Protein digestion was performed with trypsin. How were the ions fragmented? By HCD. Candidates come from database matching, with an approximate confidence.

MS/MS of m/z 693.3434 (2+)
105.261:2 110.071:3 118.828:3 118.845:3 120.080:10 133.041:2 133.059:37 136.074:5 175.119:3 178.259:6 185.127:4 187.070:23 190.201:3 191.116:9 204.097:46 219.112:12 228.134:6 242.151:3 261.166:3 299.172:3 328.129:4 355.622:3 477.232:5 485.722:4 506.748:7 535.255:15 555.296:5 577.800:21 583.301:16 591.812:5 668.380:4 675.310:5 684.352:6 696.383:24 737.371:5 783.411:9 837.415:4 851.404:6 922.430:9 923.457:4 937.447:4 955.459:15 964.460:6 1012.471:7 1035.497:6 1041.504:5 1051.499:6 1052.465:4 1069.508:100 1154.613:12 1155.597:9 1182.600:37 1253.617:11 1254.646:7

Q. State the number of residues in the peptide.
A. Residues: 14.

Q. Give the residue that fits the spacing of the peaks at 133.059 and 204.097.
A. The gap comes to 71.038. The residue that fits is alanine (A), residue mass 71.037.

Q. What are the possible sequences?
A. FAVQHISGDGGLAN (high, 99%)

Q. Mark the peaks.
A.
133.059	y_1+
204.097	y_2+
219.112	b_2+
583.301	b_5+
696.383	b_6+
783.411	b_7+
955.459	b_9+
1012.471	b_10+
506.748	b_10++
1069.508	b_11+
535.255	b_11++
1182.600	b_12+
1253.617	b_13+
187.070	y_2-NH3+
299.172	y_3-H2O+
922.430	y_10-H2O+
937.447	b_9-H2O+
1051.499	b_11-H2O+
1052.465	b_11-NH3+
191.116	a_2+
1041.504	a_11+
185.127	int. LA
228.134	int. VQ
242.151	int. GLA
110.071	imm. H
120.080	imm. F